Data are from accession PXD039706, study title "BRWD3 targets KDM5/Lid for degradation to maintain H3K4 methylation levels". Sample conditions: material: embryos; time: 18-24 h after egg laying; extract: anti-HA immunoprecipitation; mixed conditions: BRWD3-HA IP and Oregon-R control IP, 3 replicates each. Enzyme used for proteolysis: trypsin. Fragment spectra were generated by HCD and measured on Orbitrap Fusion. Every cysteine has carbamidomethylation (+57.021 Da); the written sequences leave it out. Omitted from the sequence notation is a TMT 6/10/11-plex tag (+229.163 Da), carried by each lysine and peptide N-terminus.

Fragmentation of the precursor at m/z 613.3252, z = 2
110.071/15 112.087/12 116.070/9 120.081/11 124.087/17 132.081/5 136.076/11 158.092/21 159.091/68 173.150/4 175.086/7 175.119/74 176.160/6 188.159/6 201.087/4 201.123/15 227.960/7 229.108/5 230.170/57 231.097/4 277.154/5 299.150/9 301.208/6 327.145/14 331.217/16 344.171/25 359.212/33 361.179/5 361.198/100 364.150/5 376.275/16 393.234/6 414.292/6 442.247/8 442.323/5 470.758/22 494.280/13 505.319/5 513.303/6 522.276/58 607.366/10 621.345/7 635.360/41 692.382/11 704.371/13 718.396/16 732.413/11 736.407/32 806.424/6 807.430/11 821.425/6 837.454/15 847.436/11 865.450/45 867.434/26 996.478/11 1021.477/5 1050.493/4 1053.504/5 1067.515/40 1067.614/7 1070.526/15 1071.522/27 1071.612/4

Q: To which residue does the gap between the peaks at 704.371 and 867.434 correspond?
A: The peaks are 163.063 apart, matching tyrosine (Y) with residue mass 163.063.

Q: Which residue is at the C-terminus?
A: R, that is, arginine.

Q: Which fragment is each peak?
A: 361.198 y(2); 175.119 y(1); 159.091 Imm-W; 522.276 b(2); 230.170 cleaved tag; 865.450 b(5); 635.360 b(3); 359.212 b(1); 736.407 b(4); 867.434 y(6); 344.171 y(2)-NH3; 158.092 y(1)-NH3; 331.217 a(1); 718.396 b(4)-H2O; 837.454 a(5); 494.280 a(2); 704.371 y(5); 112.087 Imm-R-NH3; 847.436 b(5)-H2O; 136.076 Imm-Y; 607.366 a(3); 277.154 internal-YI; 231.097 internal-TE

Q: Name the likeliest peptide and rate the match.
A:
  EYITEWR (confidence 0.99)

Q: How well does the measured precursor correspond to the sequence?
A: +1.4 ppm, based on a calculated m/z of 613.3244.